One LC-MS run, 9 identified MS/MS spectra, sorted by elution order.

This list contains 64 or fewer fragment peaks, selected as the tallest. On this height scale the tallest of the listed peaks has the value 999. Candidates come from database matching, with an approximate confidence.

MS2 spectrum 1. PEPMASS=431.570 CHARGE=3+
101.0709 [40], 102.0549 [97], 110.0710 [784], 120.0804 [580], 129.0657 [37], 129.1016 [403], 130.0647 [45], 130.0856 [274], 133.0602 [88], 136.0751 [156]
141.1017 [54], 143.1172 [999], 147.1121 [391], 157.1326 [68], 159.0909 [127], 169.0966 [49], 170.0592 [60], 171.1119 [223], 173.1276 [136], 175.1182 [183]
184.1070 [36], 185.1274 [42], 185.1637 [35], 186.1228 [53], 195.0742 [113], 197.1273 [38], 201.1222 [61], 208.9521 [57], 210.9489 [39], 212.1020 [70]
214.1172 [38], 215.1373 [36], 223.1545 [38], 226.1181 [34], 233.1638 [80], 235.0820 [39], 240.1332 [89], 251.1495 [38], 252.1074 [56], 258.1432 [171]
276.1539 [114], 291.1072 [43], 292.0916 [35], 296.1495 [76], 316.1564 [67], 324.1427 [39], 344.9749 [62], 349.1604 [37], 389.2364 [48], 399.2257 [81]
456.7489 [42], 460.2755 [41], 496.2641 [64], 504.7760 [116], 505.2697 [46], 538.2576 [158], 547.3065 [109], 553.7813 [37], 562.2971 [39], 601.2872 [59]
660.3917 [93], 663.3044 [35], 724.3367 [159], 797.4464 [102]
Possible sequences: {"AVNPNHLSALEK": "99%"}
Molecular formula: C56H93N17O18
Bonds covered: 9 of 11
Observed mass: 1291.688 Da
Residues the ladder does not order: A1-V2, P4-N5
Annotation:
143.1172	a2
110.0710	H immonium
129.1016	y1-H2O
147.1121	y1
130.0856	y1-NH3
171.1119	b2
258.1432	y2-H2O
173.1276	int. LS-CO
504.7760	y9++
276.1539	y2
547.3065	y5
797.4464	y7
102.0549	E immonium
660.3917	y6
399.2257	y7++
212.1020	int. NP
157.1326	int. AL-CO
496.2641	y9-NH3++
201.1222	int. LS
252.1074	int. NH
186.1228	int. VN-CO
389.2364	y3
185.1274	int. AL
460.2755	y4
251.1495	int. HL
223.1545	int. HL-CO
214.1172	int. VN
349.1604	int. PNH
184.1070	int. NP-CO

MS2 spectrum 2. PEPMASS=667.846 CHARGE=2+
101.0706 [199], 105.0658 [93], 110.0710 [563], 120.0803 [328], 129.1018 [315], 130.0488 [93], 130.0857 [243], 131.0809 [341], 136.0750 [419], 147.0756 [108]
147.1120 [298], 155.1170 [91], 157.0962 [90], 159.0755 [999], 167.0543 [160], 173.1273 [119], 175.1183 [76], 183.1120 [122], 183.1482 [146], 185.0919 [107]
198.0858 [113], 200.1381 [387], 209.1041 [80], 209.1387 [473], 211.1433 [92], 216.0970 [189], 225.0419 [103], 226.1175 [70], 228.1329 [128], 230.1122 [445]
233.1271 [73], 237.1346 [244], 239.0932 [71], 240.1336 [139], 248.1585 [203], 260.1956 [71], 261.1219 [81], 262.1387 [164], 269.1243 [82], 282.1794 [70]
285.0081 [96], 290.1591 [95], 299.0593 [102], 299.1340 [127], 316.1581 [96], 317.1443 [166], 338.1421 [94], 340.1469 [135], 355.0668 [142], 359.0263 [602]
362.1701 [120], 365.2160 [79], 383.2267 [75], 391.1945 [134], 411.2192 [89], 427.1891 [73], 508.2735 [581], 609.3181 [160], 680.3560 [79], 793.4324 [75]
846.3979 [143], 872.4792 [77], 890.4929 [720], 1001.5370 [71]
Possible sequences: {"SAASQPIATPYTK": "99%"}
Molecular formula: C59H95N15O20
Bonds covered: 11 of 12
Observed mass: 1333.677 Da
Residues the ladder does not order: S1-A2
Annotation:
159.0755	b2
890.4929	y8
508.2735	y4
230.1122	b3
136.0750	Y immonium
131.0809	a2
129.1018	y1-H2O
147.1120	y1
130.0857	y1-NH3
248.1585	y2
101.0706	Q immonium
216.0970	int. SQ
317.1443	b4
609.3181	y5
183.1482	int. PI-CO
299.1340	b4-H2O
362.1701	int. TPY
198.0858	int. SQ-H2O
211.1433	int. PI
411.2192	y3
261.1219	int. PY
680.3560	y6
872.4792	y8-H2O
383.2267	int. PIAT
793.4324	y7
427.1891	b5-H2O
233.1271	int. PY-CO
226.1175	int. QP
282.1794	int. PIA

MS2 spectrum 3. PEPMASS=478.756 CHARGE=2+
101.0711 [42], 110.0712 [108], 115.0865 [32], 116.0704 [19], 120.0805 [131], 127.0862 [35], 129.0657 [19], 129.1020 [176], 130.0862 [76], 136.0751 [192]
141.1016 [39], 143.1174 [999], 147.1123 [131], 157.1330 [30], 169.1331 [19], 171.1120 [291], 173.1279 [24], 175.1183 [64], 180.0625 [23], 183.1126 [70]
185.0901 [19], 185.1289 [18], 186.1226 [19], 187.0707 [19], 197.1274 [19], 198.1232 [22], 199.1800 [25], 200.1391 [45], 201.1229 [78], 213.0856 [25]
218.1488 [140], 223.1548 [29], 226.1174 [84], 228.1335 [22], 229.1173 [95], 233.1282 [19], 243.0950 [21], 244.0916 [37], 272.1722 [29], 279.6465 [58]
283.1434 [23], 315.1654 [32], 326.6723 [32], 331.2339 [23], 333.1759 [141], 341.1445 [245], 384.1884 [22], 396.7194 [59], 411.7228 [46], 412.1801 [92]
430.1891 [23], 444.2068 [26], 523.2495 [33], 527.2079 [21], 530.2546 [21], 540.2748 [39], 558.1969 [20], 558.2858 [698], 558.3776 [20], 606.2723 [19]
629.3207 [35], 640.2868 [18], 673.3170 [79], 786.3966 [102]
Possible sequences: {"GILDPQDAK": "99%"}
Molecular formula: C41H69N11O15
Bonds covered: 6 of 8
Observed mass: 955.497 Da
Residues the ladder does not order: G1-I2, P5-Q6
Annotation:
143.1174	a2
558.2858	y5
171.1120	b2
341.1445	int. DPQ
129.1020	y1-H2O
333.1759	y3
218.1488	y2
147.1123	y1
786.3966	y7
229.1173	int. LD
412.1801	int. PQDA
226.1174	int. PQ
673.3170	y6
201.1229	y2-NH3
130.0862	y1-NH3
279.6465	y5++
200.1391	y2-H2O
101.0711	Q immonium
540.2748	y5-H2O
244.0916	int. QD
315.1654	y3-H2O
444.2068	y4-NH3
213.0856	int. DP
198.1232	int. PQ-CO
185.0901	int. DP-CO
187.0707	int. DA

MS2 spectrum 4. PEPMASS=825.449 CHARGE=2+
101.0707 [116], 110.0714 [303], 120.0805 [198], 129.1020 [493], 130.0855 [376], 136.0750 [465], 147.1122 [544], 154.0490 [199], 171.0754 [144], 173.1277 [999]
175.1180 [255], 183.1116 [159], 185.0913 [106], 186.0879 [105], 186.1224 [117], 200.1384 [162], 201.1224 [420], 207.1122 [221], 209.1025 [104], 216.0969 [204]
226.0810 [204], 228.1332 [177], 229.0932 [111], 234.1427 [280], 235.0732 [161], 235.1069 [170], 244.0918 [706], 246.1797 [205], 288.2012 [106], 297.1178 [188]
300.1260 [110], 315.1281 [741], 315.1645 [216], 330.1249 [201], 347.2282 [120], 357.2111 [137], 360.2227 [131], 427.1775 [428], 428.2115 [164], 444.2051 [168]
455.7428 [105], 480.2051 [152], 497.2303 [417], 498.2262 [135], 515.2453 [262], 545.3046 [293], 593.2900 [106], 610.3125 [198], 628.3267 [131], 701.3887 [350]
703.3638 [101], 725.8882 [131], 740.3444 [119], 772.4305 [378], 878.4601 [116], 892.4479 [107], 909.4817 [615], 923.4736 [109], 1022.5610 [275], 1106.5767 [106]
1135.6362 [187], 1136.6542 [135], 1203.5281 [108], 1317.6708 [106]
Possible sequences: {"SINEALLHAGVANNVK": "99%"}
Molecular formula: C71H120N22O23
Bonds covered: 12 of 15
Observed mass: 1648.883 Da
Residues the ladder does not order: S1-I2, G10-V11, A12-N13
Annotation:
173.1277	a2
315.1281	int. NEA
244.0918	int. NE
909.4817	y9
147.1122	y1
129.1020	y1-H2O
427.1775	b4-NH3
201.1224	b2
497.2303	b5-H2O
772.4305	y8
130.0855	y1-NH3
701.3887	y7
110.0714	H immonium
545.3046	y5
1022.5610	y10
515.2453	b5
315.1645	b3
246.1797	y2
226.0810	int. NE-H2O
216.0969	int. NE-CO
610.3125	b6-H2O
297.1178	int. NEA-H2O
1135.6362	y11
228.1332	int. IN
444.2051	b4
428.2115	int. INEA
200.1384	int. IN-CO
183.1116	b2-H2O
498.2262	b5-NH3
360.2227	y3
628.3267	b6
878.4601	b8
229.0932	int. NN
300.1260	int. ANN
892.4479	y9-NH3
186.0879	int. AN
209.1025	int. HA

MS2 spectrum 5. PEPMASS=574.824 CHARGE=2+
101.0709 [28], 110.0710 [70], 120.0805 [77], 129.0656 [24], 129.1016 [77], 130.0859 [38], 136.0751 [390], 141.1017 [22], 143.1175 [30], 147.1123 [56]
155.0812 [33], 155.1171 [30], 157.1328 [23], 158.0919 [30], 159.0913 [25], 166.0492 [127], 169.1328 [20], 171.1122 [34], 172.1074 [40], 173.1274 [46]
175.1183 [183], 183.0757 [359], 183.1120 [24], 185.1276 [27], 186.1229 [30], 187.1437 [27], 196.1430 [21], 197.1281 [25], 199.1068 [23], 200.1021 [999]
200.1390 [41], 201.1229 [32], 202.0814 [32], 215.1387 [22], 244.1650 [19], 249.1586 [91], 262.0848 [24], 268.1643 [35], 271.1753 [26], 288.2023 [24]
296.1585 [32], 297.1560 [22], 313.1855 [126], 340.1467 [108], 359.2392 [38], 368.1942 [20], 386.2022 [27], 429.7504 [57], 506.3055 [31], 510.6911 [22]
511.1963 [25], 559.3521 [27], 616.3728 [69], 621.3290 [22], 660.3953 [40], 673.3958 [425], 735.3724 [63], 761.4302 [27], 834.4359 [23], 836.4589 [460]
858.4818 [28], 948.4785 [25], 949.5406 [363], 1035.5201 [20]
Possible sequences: {"AQLYGGSLAIR": "99%"}
Molecular formula: C51H85N15O15
Bonds covered: 8 of 10
Observed mass: 1147.633 Da
Residues the ladder does not order: A1-Q2, S7-L8
Annotation:
200.1021	b2
836.4589	y8
673.3958	y7
136.0751	Y immonium
949.5406	y9
183.0757	b2-NH3
175.1183	y1
313.1855	b3
616.3728	y6
173.1274	int. SL-CO
172.1074	a2
359.2392	y3
202.0814	int. GGS
201.1229	int. SL
296.1585	b3-NH3
158.0919	y1-NH3
101.0709	Q immonium
559.3521	y5
185.1276	int. LA
271.1753	y2-NH3
288.2023	y2
183.1120	int. SL-H2O
157.1328	int. LA-CO

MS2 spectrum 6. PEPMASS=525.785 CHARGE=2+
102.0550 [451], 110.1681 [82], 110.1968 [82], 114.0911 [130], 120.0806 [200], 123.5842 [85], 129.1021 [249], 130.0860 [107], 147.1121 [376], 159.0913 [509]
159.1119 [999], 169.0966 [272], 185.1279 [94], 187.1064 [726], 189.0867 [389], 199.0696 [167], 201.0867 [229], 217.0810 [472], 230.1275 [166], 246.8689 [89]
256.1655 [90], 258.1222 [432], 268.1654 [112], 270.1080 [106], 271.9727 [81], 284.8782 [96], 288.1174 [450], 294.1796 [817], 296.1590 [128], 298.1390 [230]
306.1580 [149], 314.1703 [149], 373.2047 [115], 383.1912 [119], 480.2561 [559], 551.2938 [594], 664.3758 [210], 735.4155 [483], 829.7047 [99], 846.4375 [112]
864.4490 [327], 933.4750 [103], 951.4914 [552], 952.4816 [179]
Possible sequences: {"VSEAIAWFK": "99%"}
Molecular formula: C51H75N11O13
Bonds covered: 8 of 8
Observed mass: 1049.555 Da
Residues the ladder does not order: none
Annotation:
159.1119	a2
294.1796	y2
187.1064	b2
551.2938	y4
480.2561	y3
951.4914	y8
159.0913	W immonium
735.4155	y6
217.0810	int. SE
102.0550	E immonium
288.1174	int. SEA
258.1222	int. AW
189.0867	int. SE-CO
147.1121	y1
864.4490	y7
169.0966	b2-H2O
129.1021	y1-H2O
298.1390	b3-H2O
201.0867	int. EA
664.3758	y5
120.0806	F immonium
199.0696	int. SE-H2O
230.1275	int. AW-CO
314.1703	int. EAI
296.1590	int. EAI-H2O
846.4375	y7-H2O
130.0860	y1-NH3
270.1080	int. SEA-H2O
933.4750	y8-H2O
185.1279	int. AI
256.1655	int. AIA

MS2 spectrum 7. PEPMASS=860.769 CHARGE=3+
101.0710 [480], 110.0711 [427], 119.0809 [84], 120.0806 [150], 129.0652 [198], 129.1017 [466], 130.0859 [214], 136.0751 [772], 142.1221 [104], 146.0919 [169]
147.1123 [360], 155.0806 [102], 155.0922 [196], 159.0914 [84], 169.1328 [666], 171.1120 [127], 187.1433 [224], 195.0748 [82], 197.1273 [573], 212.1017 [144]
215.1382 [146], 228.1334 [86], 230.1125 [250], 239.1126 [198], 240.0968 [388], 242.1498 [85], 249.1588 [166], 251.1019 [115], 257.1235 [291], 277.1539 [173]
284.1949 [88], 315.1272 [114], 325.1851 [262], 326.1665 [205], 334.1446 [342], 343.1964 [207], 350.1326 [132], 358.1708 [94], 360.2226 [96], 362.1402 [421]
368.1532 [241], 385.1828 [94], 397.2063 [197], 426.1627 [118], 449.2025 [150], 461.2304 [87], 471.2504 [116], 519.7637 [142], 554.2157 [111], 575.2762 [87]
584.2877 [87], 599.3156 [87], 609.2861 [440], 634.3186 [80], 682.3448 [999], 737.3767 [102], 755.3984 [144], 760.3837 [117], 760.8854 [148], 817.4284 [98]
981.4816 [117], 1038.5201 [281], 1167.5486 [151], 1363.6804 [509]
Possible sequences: {"LTQQQADYIGVPVEGPFKPDSYK": "99%"}
Molecular formula: C118H178N28O37
Bonds covered: 12 of 22
Observed mass: 2579.285 Da
Residues the ladder does not order: L1-T2, A6-I9, G10-V11, P12-V13, G15-F17, P19-D20, S21-Y22
Annotation:
682.3448	y12++
136.0751	Y immonium
197.1273	b2-H2O
1363.6804	y12
101.0710	Q immonium
129.1017	y1-H2O
609.2861	y5
147.1123	y1
257.1235	int. QQ
1038.5201	y9
325.1851	b3-H2O
230.1125	int. TQ
187.1433	a2
130.0859	y1-NH3
343.1964	b3
326.1665	b3-NH3
397.2063	y3
277.1539	int. YI
249.1588	int. YI-CO
449.2025	int. DYIG
120.0806	F immonium
760.8854	y14++ M+1
215.1382	b2
212.1017	int. TQ-H2O
519.7637	y9++
350.1326	int. ADY
171.1120	int. IG
760.3837	y14++
471.2504	b4
251.1019	int. SY
315.1272	int. QAD
155.0806	int. GP
737.3767	y6
385.1828	int. QQQ
358.1708	int. TQQ
575.2762	y10-H2O++
599.3156	b5
584.2877	y10++

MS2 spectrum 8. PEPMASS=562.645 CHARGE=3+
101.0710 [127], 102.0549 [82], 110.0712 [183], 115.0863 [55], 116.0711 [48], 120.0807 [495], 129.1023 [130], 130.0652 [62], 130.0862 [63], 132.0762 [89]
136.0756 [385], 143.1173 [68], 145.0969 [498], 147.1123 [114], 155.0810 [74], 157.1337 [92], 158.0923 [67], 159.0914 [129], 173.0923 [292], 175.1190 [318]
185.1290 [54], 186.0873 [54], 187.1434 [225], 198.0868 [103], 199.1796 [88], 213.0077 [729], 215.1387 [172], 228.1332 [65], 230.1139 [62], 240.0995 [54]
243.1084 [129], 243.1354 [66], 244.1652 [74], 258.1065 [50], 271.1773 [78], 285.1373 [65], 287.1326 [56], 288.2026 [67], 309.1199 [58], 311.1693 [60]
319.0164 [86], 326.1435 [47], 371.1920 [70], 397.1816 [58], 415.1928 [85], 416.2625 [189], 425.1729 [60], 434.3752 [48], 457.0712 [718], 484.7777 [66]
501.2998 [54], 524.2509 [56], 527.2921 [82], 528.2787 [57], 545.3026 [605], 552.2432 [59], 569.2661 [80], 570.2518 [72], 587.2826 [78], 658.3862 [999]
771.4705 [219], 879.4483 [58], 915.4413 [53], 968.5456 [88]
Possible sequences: {"TANQTAINTLIEQLR": "99%"}
Molecular formula: C71H124N22O25
Bonds covered: 10 of 14
Observed mass: 1684.913 Da
Residues the ladder does not order: T1-A2, T5-A6, I7-T9
Annotation:
658.3862	y5
545.3026	y4
145.0969	a2
175.1190	y1
173.0923	b2
187.1434	int. TL-CO
771.4705	y6
416.2625	y3
215.1387	int. TL
243.1084	int. NQ
101.0710	Q immonium
157.1337	int. AI-CO
968.5456	y8-H2O
415.1928	b4
102.0549	E immonium
527.2921	y4-H2O
569.2661	b6-H2O
271.1773	y2-NH3
587.2826	b6
155.0810	b2-H2O
570.2518	b6-NH3
371.1920	int. IEQ
288.2026	y2
158.0923	y1-NH3
484.7777	y8-H2O++
243.1354	int. IE
228.1332	int. IN
230.1139	int. QT
397.1816	b4-H2O
528.2787	y4-NH3
287.1326	b3
240.0995	int. EQ-H2O
186.0873	int. AN
185.1290	int. AI
915.4413	b9
258.1065	int. EQ

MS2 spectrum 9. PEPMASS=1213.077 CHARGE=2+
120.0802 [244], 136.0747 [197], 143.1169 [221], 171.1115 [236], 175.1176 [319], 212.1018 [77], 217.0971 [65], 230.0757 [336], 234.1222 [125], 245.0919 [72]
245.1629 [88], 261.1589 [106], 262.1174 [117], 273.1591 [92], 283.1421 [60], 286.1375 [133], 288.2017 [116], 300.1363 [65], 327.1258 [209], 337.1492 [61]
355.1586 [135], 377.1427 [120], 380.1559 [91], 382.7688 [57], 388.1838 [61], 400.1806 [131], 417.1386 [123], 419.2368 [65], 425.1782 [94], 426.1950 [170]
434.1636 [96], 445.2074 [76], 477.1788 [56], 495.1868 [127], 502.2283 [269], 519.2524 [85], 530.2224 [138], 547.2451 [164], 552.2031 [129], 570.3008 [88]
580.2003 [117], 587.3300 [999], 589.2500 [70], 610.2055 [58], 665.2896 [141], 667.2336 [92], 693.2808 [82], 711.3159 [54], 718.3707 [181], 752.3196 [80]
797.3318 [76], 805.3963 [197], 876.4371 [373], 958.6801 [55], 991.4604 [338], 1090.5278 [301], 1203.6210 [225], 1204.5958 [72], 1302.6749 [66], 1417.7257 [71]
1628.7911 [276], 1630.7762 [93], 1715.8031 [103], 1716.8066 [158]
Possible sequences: {"GIDNFYSPNDVIVDASMPAMIR": "99%"}
Molecular formula: C106H165N27O34S2
Bonds covered: 18 of 21
Observed mass: 2424.139 Da
Residues the ladder does not order: G1-I2, P8-N9, P18-A19
Annotation:
587.3300	y5
876.4371	y8
991.4604	y9
230.0757	int. DN
175.1176	y1
1090.5278	y10
1628.7911	y15
120.0802	F immonium
171.1115	b2
1203.6210	y11
143.1169	a2
327.1258	int. PND
136.0747	Y immonium
805.3963	y7
718.3707	y6
426.1950	int. PNDV
547.2451	b5
1716.8066	y16 M+1
530.2224	b5-NH3
286.1375	b3
400.1806	b4
234.1222	int. NF-CO
377.1427	int. DNF
262.1174	int. NF
288.2017	y2
1715.8031	y16
425.1782	int. NFY
570.3008	y5-NH3
519.2524	a5
693.2808	b6-NH3
212.1018	int. PN
797.3318	b7
1417.7257	y13
1302.6749	y12
300.1363	int. MPA
419.2368	y3

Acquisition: Proteins were proteolysed with trypsin. The measurements used Q Exactive as the mass spectrometer and HCD for fragmentation.